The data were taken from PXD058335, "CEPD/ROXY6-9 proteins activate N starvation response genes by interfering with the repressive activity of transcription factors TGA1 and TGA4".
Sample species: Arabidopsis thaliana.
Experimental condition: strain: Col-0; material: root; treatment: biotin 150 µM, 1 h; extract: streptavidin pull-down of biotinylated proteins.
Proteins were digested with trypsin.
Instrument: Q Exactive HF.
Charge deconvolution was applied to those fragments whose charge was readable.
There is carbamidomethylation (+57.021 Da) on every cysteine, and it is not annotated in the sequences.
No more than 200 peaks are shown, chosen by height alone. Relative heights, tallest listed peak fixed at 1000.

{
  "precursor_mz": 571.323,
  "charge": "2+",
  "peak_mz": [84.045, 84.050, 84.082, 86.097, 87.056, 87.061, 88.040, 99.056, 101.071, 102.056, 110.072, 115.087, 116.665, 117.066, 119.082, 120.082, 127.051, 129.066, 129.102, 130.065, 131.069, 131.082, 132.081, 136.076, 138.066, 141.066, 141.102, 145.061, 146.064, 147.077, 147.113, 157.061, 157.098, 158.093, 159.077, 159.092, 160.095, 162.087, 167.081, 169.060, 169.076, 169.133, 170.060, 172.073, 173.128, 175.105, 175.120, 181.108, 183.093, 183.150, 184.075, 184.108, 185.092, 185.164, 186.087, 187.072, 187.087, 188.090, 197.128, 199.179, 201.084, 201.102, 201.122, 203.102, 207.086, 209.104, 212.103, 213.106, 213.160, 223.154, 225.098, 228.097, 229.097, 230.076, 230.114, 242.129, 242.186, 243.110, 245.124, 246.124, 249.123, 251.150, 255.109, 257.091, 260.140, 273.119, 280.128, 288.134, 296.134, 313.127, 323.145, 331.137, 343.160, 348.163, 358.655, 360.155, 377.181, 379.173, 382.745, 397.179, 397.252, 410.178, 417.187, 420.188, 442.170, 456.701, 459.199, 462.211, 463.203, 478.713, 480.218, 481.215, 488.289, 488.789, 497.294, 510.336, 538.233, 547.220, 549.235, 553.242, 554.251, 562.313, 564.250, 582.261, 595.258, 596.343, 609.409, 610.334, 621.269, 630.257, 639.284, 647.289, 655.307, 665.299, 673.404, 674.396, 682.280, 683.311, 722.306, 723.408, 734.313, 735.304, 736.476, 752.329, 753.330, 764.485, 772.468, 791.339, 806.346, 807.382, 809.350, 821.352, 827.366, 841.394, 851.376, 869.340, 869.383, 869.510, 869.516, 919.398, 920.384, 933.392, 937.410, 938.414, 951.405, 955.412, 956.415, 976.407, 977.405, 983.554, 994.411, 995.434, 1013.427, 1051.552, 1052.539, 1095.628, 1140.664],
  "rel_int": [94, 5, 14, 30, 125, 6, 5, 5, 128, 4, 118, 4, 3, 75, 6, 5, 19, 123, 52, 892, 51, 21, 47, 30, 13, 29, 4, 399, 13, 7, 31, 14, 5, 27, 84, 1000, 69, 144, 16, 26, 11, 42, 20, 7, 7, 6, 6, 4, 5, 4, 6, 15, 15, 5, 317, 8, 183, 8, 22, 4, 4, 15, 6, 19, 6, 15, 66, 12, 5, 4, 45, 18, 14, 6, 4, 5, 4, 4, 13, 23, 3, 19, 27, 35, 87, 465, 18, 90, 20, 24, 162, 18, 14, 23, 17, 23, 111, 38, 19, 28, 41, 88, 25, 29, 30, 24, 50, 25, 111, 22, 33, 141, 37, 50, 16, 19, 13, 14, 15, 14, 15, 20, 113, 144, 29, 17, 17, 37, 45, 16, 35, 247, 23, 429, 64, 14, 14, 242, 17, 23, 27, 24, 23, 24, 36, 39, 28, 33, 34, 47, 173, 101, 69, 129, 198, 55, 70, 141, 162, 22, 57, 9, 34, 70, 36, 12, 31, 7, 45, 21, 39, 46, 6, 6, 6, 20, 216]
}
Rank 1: TGNPVYLHIK (prob. 0.90)
Modified residues: none | Intensity explained: 13% | Precursor neutral mass: 1140.631 Da | Residues whose order the peaks leave open: T1-G2, H8-I9
Peak labels: 84.082 imm. K-NH3; 86.097 imm. L/I; 87.056 imm. N; 110.072 imm. H; 129.102 y1-H2O; 131.082 a2; 136.076 imm. Y; 141.066 b2-H2O; 147.113 y1; 159.077 b2; 242.186 y2-H2O; 245.124 a3; 255.109 b3-H2O; 273.119 b3; 397.252 y3; 510.336 y4; 562.313 prec-H2O++; 673.404 y5; 772.468 y6; 869.516 y7; 983.554 y8